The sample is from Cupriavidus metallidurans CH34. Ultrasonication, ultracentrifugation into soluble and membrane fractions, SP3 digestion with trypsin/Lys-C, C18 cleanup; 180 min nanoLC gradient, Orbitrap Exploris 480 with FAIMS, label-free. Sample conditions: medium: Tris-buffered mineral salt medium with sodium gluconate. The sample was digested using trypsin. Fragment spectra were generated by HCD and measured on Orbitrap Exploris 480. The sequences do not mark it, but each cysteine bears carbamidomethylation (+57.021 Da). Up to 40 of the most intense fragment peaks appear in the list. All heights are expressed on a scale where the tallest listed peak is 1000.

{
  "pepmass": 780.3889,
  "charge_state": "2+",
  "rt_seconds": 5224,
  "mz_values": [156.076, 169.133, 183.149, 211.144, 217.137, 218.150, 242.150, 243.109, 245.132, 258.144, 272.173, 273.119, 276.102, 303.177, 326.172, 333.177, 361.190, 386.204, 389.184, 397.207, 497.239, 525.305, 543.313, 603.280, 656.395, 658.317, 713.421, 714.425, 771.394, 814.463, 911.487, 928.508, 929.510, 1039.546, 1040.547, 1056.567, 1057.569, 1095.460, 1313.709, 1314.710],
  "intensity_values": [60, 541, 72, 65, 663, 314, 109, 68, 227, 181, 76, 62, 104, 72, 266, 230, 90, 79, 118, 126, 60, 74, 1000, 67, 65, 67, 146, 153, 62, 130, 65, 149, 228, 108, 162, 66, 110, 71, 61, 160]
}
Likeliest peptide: AAPDGYTLLGGTISSH
Probability: 70%
Peak annotations:
156.076,y1
243.109,y2
386.204,y8^2+
658.317,y7
771.394,y8